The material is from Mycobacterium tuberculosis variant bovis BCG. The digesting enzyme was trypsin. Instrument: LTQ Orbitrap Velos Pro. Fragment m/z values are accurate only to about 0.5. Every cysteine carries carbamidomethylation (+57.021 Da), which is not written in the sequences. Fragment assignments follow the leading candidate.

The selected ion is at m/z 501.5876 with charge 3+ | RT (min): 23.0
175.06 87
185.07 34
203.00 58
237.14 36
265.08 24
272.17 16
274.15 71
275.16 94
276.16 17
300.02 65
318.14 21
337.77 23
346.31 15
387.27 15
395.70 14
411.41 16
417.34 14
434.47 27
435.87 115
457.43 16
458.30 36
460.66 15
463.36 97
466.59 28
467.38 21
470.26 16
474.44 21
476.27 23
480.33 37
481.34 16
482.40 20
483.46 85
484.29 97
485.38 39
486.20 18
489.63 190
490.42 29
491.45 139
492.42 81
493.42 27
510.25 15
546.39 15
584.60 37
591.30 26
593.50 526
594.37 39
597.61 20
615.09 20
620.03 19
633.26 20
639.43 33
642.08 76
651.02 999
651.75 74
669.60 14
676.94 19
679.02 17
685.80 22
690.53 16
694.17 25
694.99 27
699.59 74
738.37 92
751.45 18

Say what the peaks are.
y2 (275.16), y6^2 (337.77), y8^2 (435.87), y10^2 (593.50), y11^2 (651.02), y12^3 (463.36), b2 (203.00), b3 (318.14), y9-H2O^2 (491.45), b2-H2O (185.07), a2 (175.06)

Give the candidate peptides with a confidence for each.
DSDWEPVKEAAKK (confidence 99%)

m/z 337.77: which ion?
You are looking at y6^2 at m/z 337.77, which corresponds to the last 6 residues (KEAAKK), charge 2+.